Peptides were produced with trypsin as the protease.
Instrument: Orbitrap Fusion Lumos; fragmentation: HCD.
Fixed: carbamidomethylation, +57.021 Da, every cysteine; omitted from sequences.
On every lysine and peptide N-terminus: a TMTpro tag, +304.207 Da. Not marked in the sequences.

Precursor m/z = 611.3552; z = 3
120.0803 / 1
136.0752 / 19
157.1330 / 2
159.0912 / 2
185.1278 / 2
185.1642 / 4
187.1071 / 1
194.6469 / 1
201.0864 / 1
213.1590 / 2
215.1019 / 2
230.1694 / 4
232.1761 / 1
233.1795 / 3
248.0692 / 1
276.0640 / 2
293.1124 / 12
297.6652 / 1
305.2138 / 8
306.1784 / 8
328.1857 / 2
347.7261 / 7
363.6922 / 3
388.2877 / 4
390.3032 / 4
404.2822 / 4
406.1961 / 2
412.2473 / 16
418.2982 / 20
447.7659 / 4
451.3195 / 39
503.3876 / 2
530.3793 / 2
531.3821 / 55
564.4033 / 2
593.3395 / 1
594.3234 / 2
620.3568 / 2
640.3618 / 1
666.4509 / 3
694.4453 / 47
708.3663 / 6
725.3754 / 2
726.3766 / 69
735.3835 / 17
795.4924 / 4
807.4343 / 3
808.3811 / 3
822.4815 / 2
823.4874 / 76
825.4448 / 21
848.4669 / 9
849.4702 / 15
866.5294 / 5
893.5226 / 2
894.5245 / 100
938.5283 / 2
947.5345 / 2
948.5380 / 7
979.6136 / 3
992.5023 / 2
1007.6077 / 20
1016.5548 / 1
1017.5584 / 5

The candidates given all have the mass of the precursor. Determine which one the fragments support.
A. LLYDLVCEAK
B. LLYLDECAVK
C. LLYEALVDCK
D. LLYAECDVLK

Best fit: C
Tally of matched b and y ions: 4 for A, 4 for B, 12 for C and 7 for D.

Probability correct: 99%
Marked peaks: 136.0752 imm Y | 157.1330 internal-AL-CO | 185.1278 internal-AL | 185.1642 internal-LV-CO | 187.1071 internal-VD-CO | 201.0864 internal-EA | 213.1590 internal-LV | 215.1019 internal-VD | 248.0692 internal-DC-CO | 276.0640 internal-DC | 293.1124 internal-YE | 297.6652 y2-NH3++ | 305.2138 cleaved tag | 306.1784 y2++ | 328.1857 internal-LVD | 363.6922 y3++ | 390.3032 a1 | 406.1961 internal-LYE | 418.2982 b1 | 451.3195 y1 | 503.3876 a2 | 531.3821 b2 | 593.3395 y2-H2O | 594.3234 y2-NH3 | 666.4509 a3 | 694.4453 b3 | 708.3663 y3-H2O | 726.3766 y3 | 795.4924 a4 | 807.4343 y4-H2O | 823.4874 b4 | 825.4448 y4 | 866.5294 a5 | 894.5245 b5 | 938.5283 y5 | 979.6136 a6 | 1007.6077 b6